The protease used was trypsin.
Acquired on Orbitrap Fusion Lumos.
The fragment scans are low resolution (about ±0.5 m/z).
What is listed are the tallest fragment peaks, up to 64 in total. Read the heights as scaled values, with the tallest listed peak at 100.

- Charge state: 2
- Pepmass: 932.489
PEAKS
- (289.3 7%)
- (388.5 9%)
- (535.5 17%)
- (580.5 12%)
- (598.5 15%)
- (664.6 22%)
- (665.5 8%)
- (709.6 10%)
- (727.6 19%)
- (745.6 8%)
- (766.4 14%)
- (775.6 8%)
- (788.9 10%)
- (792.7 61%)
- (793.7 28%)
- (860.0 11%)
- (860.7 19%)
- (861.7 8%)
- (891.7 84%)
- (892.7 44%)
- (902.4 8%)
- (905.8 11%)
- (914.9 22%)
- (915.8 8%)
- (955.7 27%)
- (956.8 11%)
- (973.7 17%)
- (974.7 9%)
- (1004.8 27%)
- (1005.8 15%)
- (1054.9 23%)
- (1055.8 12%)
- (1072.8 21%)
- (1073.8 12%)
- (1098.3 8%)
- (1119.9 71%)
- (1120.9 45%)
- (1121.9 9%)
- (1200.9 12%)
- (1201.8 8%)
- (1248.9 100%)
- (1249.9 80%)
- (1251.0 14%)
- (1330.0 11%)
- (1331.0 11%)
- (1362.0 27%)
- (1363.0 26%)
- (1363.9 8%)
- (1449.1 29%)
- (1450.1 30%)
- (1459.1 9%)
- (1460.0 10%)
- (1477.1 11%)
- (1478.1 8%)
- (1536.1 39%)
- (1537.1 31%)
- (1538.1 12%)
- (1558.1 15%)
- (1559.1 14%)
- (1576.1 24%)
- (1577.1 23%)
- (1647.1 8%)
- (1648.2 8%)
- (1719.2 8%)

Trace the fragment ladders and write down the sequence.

Given a precursor m/z of 932.489 and a charge of 2+, the neutral mass equals 1862.963 Da.

y ladder, starting at 19.018 for water plus a proton, read from the C-terminus:
y(n) 289.3: +270.3 = tentatively N + R, order unknown
y(n) 388.5: +99.2 = V
y(n) 535.5: +147.0 = F
y(n) 664.6: +129.1 = E
y(n) 792.7: +128.1 = K/Q
y(n) 891.7: +99.0 = V
y(n) 1004.8: +113.1 = L/I
y(n) 1119.9: +115.1 = D
y(n) 1248.9: +129.0 = E
y(n) 1362.0: +113.1 = L/I
y(n) 1449.1: +87.1 = S
y(n) 1536.1: +87.0 = S
What remains between the final y ion and the whole peptide (MH+)? 327.9 = a gap of unknown composition

With a proton (1.007) as the starting point, the b ladder from the N-terminus reads:
b(n) 745.6: +744.6 = a gap of unknown composition
b(n) 860.7: +115.1 = D
b(n) 973.7: +113.0 = L/I
b(n) 1072.8: +99.1 = V
b(n) 1200.9: +128.1 = K/Q
b(n) 1330.0: +129.1 = E
b(n) 1477.1: +147.1 = F
b(n) 1576.1: +99.0 = V
b(n) 1647.1: +71.0 = A
Mass difference, last b ion to MH+ minus H2O: 198.9 = tentatively A + K/Q, order unknown

Result: [gap 327.9]SSLEDLV(K/Q)EFVA[gap 198.9], incomplete where a mass is shown. Any L could be I.

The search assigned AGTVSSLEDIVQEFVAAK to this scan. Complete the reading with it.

The gap of 327.9 is AGTV, calculated 328.175.
The gap of 198.9 is AK, calculated 199.132.
Total: 1862.963 Da calculated, 1862.963 Da from the precursor.

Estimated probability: 0.99
Ions assigned: 289.3 y3, 388.5 y4, 535.5 y5, 598.5 b7-18, 664.6 y6, 665.5 y6+i, 727.6 b8-18, 745.6 b8, 775.6 y7-17, 792.7 y7, 793.7 y7+i, 860.7 b9, 861.7 b9+i, 891.7 y8, 892.7 y8+i, 955.7 b10-18, 956.8 b10-18+i, 973.7 b10, 974.7 b10+i, 1004.8 y9, 1005.8 y9+i, 1054.9 b11-18, 1055.8 b11-18+i, 1072.8 b11, 1073.8 b11+i, 1119.9 y10, 1120.9 y10+i, 1200.9 b12, 1201.8 b12+i, 1248.9 y11, 1249.9 y11+i, 1330.0 b13, 1331.0 b13+i, 1362.0 y12, 1363.0 y12+i, 1449.1 y13, 1450.1 y13+i, 1459.1 b14-18, 1460.0 b14-17, 1477.1 b14, 1478.1 b14+i, 1536.1 y14, 1537.1 y14+i, 1558.1 b15-18, 1559.1 b15-18+i, 1576.1 b15, 1577.1 b15+i, 1647.1 b16, 1648.2 b16+i, 1719.2 y16-17